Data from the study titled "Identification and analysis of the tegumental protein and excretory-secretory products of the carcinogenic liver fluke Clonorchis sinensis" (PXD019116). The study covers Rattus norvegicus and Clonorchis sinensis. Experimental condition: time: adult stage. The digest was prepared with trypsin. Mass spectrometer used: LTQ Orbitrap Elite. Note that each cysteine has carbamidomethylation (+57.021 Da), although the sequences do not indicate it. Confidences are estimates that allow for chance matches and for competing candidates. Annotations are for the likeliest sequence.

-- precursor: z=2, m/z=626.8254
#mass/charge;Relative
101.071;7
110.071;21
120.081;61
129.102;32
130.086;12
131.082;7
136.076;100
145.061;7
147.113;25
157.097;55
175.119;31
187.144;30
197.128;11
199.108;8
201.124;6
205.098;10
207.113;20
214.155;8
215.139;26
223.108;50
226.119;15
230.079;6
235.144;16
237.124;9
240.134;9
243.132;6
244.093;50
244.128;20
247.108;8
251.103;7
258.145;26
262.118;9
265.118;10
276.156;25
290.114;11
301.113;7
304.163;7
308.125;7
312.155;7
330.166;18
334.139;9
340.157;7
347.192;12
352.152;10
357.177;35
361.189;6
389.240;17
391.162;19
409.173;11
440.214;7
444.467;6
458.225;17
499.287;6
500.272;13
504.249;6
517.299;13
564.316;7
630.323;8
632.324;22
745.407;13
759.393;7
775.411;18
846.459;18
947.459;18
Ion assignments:
101.071: Imm-Q
129.102: a2
130.086: y1-NH3
136.076: Imm-Y
147.113: y1
157.097: b2
226.119: b3-H2O
244.128: b3
258.145: y2-H2O
276.156: y2
290.114: int GSY-H2O
308.125: int GSY
312.155: int TID-H2O
330.166: int TID
334.139: int SYT-H2O
352.152: int SYT
357.177: int IDQ
389.240: y3
409.173: int GSYT
458.225: int TIDQ
499.287: y4-H2O
500.272: y4-NH3
517.299: y4
632.324: y5
745.407: y6
846.459: y7
Proposed peptides:
1. VGSYTIDQIEK, 99%
Formula: C55H89N13O20 | Theoretical neutral mass: 1251.6347 Da | Precursor error: +1.2 ppm | Share of listed intensity explained: 49% | Cleavages seen: 9 of 10 | Measured neutral mass: 1251.636 Da